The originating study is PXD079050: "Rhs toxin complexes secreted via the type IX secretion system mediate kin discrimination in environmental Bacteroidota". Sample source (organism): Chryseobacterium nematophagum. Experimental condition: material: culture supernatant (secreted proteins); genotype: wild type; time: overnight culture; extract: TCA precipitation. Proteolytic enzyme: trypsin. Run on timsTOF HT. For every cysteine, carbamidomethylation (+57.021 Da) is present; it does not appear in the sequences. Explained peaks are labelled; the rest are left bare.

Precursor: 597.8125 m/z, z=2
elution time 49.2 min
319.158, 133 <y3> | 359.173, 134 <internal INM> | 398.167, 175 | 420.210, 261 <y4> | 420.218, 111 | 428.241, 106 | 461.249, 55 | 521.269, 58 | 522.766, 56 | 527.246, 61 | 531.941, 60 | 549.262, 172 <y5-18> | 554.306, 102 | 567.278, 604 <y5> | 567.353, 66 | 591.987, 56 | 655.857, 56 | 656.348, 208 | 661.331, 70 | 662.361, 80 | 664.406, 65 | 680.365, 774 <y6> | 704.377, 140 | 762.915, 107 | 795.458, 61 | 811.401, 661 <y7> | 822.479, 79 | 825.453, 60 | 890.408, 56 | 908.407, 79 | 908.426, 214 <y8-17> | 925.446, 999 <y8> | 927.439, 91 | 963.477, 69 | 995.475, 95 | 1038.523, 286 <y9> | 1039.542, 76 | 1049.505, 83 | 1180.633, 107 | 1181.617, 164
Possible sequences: {"GVINMIFTDGK": "99%"}
PTMs: none; Formula: C53H87N13O16S; Mass error: -0.8 ppm; Matched intensity: 61%; Bonds covered: 7 of 10; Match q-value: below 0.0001